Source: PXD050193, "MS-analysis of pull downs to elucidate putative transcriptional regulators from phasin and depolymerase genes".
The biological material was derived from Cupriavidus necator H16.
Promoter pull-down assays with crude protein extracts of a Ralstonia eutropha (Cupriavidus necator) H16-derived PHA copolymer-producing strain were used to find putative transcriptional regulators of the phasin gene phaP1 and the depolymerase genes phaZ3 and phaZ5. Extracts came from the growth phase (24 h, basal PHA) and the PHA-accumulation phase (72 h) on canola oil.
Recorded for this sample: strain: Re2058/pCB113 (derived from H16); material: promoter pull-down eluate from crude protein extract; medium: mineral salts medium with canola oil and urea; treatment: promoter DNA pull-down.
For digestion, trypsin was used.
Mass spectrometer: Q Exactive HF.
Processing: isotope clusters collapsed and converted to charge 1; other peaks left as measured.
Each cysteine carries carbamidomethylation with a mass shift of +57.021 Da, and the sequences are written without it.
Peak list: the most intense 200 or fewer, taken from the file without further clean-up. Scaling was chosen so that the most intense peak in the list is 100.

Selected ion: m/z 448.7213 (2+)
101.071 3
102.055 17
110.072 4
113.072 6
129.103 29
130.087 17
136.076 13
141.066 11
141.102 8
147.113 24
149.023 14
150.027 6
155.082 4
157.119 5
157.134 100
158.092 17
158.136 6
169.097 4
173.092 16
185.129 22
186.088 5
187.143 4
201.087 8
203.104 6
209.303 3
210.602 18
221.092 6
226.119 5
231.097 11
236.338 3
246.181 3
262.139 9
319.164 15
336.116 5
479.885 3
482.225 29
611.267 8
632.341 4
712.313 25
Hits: {"ALTEYGDK": "99%"}
Mods: none | Elemental formula: C39H61N9O15 | Monoisotopic mass: 895.4287 Da | Mass error: -0.7 ppm | Backbone bonds with an ion: 6 of 7 | From protein: Chaperone protein DnaK (dnaK, Q0K757) | Protein positions: 550-557 | Organism: Cupriavidus necator | Residues whose order the peaks leave open: A1-L2
Annotated peaks: y(1) 147.113, y(2) 262.139, y(3) 319.164, y(4) 482.225, y(5) 611.267, y(6) 712.313, b(2) 185.129, y(1)-H2O 129.103, y(1)-NH3 130.087, a(2) 157.134, internal TE-CO 203.104, internal YG 221.092, internal TE 231.097, internal YGD 336.116, E immonium 102.055, Y immonium 136.076, a(2) M+1 158.136